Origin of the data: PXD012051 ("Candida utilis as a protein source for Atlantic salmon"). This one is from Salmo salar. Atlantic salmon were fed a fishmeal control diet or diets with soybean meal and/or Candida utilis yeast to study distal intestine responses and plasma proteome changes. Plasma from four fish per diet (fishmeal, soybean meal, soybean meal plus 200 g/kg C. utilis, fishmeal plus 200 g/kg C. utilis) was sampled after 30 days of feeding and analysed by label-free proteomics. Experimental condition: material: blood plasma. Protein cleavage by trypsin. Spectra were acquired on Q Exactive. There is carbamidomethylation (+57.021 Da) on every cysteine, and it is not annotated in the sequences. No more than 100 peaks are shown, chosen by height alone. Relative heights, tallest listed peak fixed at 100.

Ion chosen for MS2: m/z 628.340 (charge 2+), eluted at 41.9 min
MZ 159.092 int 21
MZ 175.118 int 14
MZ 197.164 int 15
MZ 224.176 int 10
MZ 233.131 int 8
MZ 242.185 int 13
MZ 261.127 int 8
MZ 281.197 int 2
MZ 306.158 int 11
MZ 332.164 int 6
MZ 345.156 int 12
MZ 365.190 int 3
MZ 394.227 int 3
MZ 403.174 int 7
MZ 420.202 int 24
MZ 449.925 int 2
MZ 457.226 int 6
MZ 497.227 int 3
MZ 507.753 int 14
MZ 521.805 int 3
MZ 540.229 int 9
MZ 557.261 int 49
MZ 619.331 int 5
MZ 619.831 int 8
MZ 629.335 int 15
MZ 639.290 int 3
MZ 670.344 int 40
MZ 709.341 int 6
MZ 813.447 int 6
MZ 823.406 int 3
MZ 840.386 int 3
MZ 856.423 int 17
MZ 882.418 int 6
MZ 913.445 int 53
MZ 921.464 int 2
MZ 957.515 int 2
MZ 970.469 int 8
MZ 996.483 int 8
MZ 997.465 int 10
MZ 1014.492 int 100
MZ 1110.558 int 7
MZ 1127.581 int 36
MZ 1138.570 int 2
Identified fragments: 175.118: y1 +R, 306.158: y2 +M, 420.202: y3 +N, 557.261: y4 +H, 670.344: y5 +L, 856.423: y6 +W, 913.445: y7 +G, 457.226: y7 2+, 1014.492: y8 +T, 507.753: y8 2+, 1127.581: y9 +L, 242.185: b2 +KL, 403.174: y3-NH3, 540.229: y4-NH3, 996.483: y8-H2O, 997.465: y8-NH3, 1110.558: y9-NH3, 224.176: b2-H2O, 619.331: prec-H2O 2+, 619.831: prec-NH3 2+, 345.156: int. TGW, 365.190: int. LHN, 159.092: imm. W
ID: KLTGWLHNMR, 0.99
PTMs: none | Bonds covered: 9 of 9 | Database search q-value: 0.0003 | Source protein: Antithrombin-III (antithrombin, Q9PTA8) | Position in protein: 323-332 | Taxon: Salmo salar | Measured neutral mass: 1254.665 Da